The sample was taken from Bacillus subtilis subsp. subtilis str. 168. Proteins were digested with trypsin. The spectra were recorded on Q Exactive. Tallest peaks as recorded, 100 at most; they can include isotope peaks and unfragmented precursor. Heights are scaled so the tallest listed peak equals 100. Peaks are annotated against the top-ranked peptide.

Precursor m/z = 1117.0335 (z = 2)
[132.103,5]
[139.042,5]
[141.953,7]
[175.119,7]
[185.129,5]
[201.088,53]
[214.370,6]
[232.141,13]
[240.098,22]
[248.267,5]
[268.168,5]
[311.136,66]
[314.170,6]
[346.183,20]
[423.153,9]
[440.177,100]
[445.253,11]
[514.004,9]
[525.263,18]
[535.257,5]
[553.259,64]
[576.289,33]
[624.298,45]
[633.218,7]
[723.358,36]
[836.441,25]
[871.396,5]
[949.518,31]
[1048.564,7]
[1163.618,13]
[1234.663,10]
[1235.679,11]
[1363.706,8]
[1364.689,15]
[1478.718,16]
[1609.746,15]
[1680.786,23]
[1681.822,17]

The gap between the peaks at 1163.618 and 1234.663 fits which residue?
A gap of 71.045 fits alanine (A), residue mass 71.037.

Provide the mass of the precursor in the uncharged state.
In daltons, 2232.052, from (m/z − 1.00728) × 2.

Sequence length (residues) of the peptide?
20 residues in total.

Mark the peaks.
y1 +R at 175.119 | y2 +G at 232.141 | y3 +N at 346.183 | y4 +V at 445.253 | y5 +M at 576.289 | y6 +F at 723.358 | y7 +I at 836.441 | y8 +I at 949.518 | y10 +DV at 1163.618 | y11 +A at 1234.663 | y12 +E at 1363.706 | y13 +D at 1478.718 | y14 +M at 1609.746 | y15 +A at 1680.786 | b2 +[Gln->pyro-Glu]-QQ at 240.098 | b3 +A at 311.136 | b4 +E at 440.177 | b5 +I at 553.259 | b6 +A at 624.298 | b4-NH3 at 423.153 | b5-H2O at 535.257 | a5 at 525.263 | internal-IA at 185.129 | internal-AE at 201.088 | internal-AEI at 314.170

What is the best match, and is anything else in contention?
[Gln->pyro-Glu]-QQAEIAMDEADVIIFMVNGR
Confidence: secure

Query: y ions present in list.
y1, y2, y3, y4, y5, y6, y7, y8, y10, y11, y12, y13, y14 and y15.

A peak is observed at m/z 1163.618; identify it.
What appears at m/z 1163.618 is y10, namely the last 10 residues (DVIIFMVNGR), charge 1+.